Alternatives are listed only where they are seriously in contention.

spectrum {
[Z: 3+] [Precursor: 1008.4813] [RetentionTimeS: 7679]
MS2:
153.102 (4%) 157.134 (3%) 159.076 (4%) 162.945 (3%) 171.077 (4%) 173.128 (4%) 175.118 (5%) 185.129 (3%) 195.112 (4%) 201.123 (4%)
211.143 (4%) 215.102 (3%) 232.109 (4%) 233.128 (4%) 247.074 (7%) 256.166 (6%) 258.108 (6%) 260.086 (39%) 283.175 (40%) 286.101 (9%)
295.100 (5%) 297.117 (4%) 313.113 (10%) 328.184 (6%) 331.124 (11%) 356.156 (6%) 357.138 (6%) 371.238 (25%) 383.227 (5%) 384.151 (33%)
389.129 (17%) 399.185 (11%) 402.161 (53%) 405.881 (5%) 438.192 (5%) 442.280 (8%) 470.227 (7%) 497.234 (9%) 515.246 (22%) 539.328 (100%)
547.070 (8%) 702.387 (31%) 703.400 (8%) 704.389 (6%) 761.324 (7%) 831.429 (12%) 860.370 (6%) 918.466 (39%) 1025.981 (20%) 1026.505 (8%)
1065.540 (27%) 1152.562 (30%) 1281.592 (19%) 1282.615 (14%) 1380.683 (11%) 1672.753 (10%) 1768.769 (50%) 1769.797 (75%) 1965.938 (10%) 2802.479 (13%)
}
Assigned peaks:
  175.118 y1 +R
  442.280 y4 +PLG
  539.328 y5 +P
  702.387 y6 +Y
  831.429 y7 +E
  918.466 y8 +S
  1065.540 y9 +F
  1152.562 y10 +S
  1281.592 y11 +E
  1380.683 y12 +V
  1768.769 y15 +PMC(+57.02)
  1025.981 y18++ +PGK
  260.086 b3 +SGD
  331.124 b4 +A
  402.161 b5 +A
  515.246 b6 +I
  860.370 b9 +VDM
  313.113 b4-H2O
  384.151 b5-H2O
  497.234 b6-H2O
  157.134 AI-CO internal
  185.129 AI internal
  195.112 PP internal
  211.143 IP internal
  215.102 VD internal
  247.074 DM internal
  256.166 AAI internal
  258.108 DAA internal
  283.175 PGK internal
  328.184 IVD internal
  389.129 PMC(+57.02) internal
Possible peptides:
1) SGDAAIVDMIPGKPMC(+57.02)VESFSEYPPLGR (0.99)
Modified residues: carbamidomethylation on C16 | Calculated mass: 3022.4239 Da | Error: -0.6 ppm | Explained intensity: 70% | Backbone bonds with an ion: 17 of 27 | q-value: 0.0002

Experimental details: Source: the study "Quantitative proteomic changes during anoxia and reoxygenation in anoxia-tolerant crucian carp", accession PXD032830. Conditions of this sample: organism: Carassius carassius. Proteolysis was carried out with trypsin. MS used: Q Exactive.